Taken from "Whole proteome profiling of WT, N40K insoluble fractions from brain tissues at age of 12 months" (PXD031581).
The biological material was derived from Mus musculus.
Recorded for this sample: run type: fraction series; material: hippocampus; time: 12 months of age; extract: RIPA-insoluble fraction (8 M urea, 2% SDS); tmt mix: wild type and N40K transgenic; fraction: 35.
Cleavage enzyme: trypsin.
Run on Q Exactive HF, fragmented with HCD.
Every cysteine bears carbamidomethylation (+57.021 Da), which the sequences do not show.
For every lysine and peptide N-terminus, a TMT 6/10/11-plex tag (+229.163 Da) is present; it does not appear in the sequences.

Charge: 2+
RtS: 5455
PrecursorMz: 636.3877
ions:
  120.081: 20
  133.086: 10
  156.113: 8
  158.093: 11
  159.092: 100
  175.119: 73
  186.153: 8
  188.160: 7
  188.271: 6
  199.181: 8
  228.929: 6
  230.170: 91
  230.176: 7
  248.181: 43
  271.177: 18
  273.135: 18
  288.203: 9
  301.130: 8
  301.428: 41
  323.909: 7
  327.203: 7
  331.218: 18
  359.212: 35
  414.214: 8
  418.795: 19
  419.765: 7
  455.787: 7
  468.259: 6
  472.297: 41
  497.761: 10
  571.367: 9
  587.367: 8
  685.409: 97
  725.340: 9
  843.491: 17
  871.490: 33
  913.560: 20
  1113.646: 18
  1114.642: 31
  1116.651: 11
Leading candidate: ELVNWLIR (confidence 99%)
Modified residues: only the fixed ones; Formula: C57[13C]4H99N14[15N]O14; Monoisotopic mass: 1270.7600 Da; Error: +0.6 ppm; Protein: 1-phosphatidylinositol 3-phosphate 5-kinase (Pikfyve, Q9Z1T6); Organism: Mus musculus; Neutral mass: 1270.761 Da
Ions assigned:
mz,ion
159.092,imm(W)
685.409,b4
230.170,tag ion
175.119,y1
472.297,b2
359.212,b1
871.490,b5
913.560,y7
331.218,a1
273.135,NW-CO internal
271.177,y2-NH3
843.491,a5
158.093,y1-NH3
288.203,y2
571.367,b3
301.130,NW internal
587.367,y4
414.214,NWL internal
327.203,LVN internal